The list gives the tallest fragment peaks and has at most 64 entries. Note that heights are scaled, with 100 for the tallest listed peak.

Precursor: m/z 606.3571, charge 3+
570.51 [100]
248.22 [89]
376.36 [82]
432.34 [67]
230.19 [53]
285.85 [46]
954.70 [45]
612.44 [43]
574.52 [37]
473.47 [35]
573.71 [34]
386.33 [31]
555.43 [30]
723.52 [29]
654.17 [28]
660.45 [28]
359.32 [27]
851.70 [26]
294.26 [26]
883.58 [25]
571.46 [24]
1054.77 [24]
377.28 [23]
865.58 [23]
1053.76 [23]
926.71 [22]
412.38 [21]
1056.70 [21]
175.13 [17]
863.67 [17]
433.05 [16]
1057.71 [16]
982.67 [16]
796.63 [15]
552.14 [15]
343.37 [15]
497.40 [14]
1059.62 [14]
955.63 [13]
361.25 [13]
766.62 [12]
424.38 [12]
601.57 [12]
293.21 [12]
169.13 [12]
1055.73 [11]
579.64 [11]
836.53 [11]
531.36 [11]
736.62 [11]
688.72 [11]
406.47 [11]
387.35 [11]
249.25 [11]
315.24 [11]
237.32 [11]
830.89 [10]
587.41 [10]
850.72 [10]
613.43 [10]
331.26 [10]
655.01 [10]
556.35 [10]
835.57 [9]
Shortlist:
1. [+229.1629]-EPVGPSSAPPVPPK[+229.1629]	99%
PTMs: a TMT 6/10/11-plex tag on the N-terminus and a TMT 6/10/11-plex tag on K14 | Error: -0.3 ppm | Share of listed intensity explained: 45% | Cleavages seen: 10 of 13 | Protein: Regulation of nuclear pre-mRNA domain-containing protein 2 (RPRD2, Q5VT52) | Order taken from the database: P2-V3, P5-S6, P10-V11
Peak annotations:
376.36  y(1)
473.47  y(2)
237.32  y(2)^2+
570.51  y(3)
285.85  y(3)^2+
766.62  y(5)
863.67  y(6)
432.34  y(6)^2+
359.32  b(1)
555.43  b(3)
612.44  b(4)
796.63  b(6)
883.58  b(7)
954.70  b(8)
865.58  b(7)-H2O
331.26  a(1)
377.28  y(1) isotope
556.35  b(3) isotope
571.46  y(3) isotope
613.43  b(4) isotope
955.63  b(8) isotope

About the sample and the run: Source species: Homo sapiens. Enzyme used for proteolysis: trypsin. Instrument and fragmentation method: Orbitrap Fusion, HCD. Fragment tolerance: 0.5 m/z.